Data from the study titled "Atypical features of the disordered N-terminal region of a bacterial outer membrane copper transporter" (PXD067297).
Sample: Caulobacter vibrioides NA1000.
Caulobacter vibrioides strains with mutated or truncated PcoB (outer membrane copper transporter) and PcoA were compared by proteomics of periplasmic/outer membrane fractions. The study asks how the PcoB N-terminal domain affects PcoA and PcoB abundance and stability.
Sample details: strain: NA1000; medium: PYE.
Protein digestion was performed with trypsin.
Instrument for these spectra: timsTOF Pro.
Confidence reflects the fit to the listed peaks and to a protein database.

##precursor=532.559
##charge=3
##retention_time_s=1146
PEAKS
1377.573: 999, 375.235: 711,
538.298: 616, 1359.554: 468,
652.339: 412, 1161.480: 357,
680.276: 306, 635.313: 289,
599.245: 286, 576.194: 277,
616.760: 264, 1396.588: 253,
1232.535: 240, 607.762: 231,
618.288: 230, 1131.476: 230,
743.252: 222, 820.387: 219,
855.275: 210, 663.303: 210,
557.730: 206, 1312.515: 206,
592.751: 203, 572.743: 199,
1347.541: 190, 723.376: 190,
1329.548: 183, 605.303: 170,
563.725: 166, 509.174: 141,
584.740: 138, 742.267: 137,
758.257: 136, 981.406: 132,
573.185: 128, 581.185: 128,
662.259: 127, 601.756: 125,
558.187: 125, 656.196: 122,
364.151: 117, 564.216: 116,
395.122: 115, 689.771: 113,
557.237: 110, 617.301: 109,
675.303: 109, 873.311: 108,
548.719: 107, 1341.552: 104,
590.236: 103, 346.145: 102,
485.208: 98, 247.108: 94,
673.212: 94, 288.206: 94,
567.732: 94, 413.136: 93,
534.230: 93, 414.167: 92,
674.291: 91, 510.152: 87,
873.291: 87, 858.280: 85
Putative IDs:
1. AEYAGGEGNANYSIR, carrying an aluminium ion in place of three protons (+23.958 Da) at an undetermined site (prob. 90%)
From protein: TonB-dependent receptor (CCNA_03248, A0A0H3CB68)
Position in protein: 94-108
Observed mass: 1594.655 Da
Explained peaks: y2 (288.206) | y3 (375.235) | y4 (538.298) | y5 (652.339) | y6 (723.376) | y11 (1161.480) | y12 (1232.535) | y12 2+ (616.760) | b3 (364.151) | b9 (873.291) | y5-NH3 (635.313) | y7-NH3 (820.387) | y11-NH3 2+ (572.743) | y12-H2O 2+ (607.762) | y13-H2O (1377.573) | y13-NH3 2+ (689.771) | b3-H2O (346.145) | b9-H2O (855.275)